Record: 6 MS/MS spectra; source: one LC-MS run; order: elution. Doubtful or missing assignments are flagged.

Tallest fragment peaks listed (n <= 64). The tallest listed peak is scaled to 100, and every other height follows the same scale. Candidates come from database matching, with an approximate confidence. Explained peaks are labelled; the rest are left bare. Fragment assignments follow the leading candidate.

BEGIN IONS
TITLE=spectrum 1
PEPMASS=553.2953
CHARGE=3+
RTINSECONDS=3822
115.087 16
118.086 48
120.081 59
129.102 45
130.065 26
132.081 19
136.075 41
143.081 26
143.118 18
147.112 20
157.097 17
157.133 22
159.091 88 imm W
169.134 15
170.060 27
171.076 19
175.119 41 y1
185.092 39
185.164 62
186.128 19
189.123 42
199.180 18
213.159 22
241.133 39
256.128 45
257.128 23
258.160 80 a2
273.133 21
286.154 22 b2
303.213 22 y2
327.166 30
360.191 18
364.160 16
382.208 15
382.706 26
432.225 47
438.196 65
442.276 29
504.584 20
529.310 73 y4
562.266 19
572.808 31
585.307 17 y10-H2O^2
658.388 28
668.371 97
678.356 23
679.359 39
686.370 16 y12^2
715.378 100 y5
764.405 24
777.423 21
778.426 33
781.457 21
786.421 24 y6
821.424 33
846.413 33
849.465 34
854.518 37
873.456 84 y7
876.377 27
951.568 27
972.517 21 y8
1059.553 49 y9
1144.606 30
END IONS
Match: WVAIQSVSAWPEKR selected as M+1
Estimated probability: 0.80
Other contenders: WVAIQ[Deamidated]SVSAWPEKR 0.10
The 1 Da shift has two readings: isotope or deamidation.

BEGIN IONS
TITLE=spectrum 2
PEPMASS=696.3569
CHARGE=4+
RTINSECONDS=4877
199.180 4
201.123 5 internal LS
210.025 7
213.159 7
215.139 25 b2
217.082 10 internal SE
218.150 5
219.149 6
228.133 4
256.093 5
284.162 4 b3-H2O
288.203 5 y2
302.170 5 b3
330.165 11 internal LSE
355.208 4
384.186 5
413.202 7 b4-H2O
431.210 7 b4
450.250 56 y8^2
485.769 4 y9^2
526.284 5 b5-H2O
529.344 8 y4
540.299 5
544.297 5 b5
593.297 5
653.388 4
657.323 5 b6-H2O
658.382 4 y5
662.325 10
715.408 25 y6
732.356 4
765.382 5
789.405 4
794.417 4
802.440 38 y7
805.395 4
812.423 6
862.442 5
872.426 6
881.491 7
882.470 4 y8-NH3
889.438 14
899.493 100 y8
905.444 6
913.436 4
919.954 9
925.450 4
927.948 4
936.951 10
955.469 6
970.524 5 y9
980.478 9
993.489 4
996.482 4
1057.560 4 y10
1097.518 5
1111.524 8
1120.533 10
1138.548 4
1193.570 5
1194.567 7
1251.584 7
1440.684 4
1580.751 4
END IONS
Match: TLSELMSQTGHLGLAN[Deamidated]ASAPSGEQLLR
Estimated probability: 0.50
Other contenders: TLSELMSQTGHLGLANASAPSGEQLLR selected as M+1 0.25; TLSELMSQ[Deamidated]TGHLGLANASAPSGEQLLR 0.15

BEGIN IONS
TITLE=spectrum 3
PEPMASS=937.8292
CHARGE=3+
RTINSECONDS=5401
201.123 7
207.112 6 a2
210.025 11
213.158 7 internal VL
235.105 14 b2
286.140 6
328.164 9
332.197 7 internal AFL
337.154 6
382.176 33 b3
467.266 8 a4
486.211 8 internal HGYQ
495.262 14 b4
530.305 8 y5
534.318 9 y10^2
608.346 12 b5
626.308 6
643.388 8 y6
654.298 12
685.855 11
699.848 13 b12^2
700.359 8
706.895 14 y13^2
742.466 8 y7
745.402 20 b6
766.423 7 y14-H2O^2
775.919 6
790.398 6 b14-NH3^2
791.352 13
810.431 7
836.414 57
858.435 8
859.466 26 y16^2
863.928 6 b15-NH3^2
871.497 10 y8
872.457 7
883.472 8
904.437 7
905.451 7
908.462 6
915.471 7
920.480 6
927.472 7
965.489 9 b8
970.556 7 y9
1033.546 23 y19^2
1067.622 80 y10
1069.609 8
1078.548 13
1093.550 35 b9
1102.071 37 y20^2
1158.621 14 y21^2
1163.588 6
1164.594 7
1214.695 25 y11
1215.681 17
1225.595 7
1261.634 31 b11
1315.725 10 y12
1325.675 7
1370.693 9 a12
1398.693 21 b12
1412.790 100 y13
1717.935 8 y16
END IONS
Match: YAFLLHGYQPAHPTFPVEVLINAGR selected as M+1
Estimated probability: 0.90
Other contenders: none close

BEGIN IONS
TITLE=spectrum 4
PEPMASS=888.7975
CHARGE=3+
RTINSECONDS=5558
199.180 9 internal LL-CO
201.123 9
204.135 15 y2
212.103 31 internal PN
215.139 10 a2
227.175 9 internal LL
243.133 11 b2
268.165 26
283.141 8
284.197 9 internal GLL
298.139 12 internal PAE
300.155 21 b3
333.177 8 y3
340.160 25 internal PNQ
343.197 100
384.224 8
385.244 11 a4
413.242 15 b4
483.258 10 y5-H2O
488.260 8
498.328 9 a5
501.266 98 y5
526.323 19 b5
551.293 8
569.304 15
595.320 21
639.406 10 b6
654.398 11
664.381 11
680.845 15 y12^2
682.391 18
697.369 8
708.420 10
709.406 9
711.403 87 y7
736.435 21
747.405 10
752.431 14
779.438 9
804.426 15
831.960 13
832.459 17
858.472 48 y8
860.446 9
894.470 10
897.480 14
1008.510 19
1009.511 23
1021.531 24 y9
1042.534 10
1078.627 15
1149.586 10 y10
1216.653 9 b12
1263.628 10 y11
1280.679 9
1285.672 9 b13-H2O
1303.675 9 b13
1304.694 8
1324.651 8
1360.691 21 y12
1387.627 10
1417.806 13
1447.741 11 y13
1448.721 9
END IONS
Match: LEGLLLGYGSNVSPNQYFPLPAEGK selected as M+1
Estimated probability: 0.90
Other contenders: none close

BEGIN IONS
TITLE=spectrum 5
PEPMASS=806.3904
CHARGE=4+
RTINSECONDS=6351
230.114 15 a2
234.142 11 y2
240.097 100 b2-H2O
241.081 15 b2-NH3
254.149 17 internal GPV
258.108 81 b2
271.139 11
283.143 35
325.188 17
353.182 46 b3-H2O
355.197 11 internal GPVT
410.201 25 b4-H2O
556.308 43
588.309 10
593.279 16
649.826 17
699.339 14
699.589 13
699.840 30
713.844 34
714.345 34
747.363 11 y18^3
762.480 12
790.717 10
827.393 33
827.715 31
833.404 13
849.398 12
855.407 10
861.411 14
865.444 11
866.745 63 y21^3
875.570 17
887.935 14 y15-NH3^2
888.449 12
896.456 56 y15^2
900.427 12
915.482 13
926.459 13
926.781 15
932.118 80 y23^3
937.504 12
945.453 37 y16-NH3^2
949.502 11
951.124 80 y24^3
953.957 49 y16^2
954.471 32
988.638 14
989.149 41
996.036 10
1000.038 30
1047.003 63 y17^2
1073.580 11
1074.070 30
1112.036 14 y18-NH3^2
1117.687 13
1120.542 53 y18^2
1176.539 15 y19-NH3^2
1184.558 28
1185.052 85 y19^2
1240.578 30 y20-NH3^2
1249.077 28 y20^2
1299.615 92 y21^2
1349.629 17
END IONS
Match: EQLGPVTQEFWDNLEKETEGLRQEMSK selected as M+1
Estimated probability: 0.90
Other contenders: none close

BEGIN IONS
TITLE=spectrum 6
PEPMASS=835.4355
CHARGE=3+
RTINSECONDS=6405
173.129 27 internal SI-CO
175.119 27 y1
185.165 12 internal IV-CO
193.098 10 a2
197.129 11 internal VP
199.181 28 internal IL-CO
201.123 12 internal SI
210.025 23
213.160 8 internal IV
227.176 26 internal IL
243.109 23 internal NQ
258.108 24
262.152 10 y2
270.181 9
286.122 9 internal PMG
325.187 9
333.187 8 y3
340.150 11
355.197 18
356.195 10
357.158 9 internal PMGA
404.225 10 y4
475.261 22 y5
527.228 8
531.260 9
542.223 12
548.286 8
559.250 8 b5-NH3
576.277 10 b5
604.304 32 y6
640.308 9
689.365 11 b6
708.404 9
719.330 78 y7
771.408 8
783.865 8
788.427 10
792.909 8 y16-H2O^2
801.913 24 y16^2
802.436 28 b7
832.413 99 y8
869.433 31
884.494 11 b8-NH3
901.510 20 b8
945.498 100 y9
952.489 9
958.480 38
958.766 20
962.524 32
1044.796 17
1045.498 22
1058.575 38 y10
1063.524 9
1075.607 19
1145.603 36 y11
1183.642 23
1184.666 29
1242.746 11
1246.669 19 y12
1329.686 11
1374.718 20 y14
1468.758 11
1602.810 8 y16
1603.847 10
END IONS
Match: GYNQILIVPMGATSILIDEAAASR selected as M+1
Estimated probability: 0.90
Other contenders: none close

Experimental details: The origin of the sample is Homo sapiens. Sample conditions: material: lung tissue; clinical group: adjacent non-malignant lung tissue; method: nanoLC-MS/MS, Q Exactive Plus, data-dependent, label-free. Protease: trypsin. Fragmentation: HCD.